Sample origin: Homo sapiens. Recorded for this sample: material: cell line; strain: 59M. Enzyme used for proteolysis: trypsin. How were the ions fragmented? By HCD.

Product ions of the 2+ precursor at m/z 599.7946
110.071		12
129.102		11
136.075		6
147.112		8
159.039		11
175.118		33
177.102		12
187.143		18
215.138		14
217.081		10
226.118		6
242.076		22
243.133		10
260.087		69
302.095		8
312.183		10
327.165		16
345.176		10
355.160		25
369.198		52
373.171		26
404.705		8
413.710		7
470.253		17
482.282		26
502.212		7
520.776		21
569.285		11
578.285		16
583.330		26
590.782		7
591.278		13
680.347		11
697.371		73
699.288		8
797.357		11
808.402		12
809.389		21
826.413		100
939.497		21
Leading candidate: [Carbamyl]-DTLENTIGHR - almost certain, 99%
Theoretical neutral mass: 1197.5738 Da | Precursor error: +0.7 ppm | Explained intensity: 85% | Backbone bonds with an ion: 8 of 9 | Source protein: Enoyl-CoA delta isomerase 1, mitochondrial (ECI1, P42126) | Protein positions: 191-200 | Taxon: Homo sapiens | Stretches of unproven order: G8-H9
Annotated peaks:
ion	m/z
imm H	110.07
b1+	159.04
y1+	175.12
int(TL-CO)	187.14
int(TL)	215.14
b2-H2O+	242.08
int(LE)	243.13
b2+	260.09
a3+	345.18
b3-H2O+	355.16
y3+	369.20
b3+	373.17
y7-H2O++	404.71
y7++	413.71
y8++	470.25
y4+	482.28
b4+	502.21
y9++	520.78
y5+	583.33
precursor-H2O++	590.78
precursor-NH3++	591.28
y6-NH3+	680.35
y6+	697.37
b6-H2O+	699.29
y7-H2O+	808.40
y7-NH3+	809.39
y7+	826.41
y8+	939.50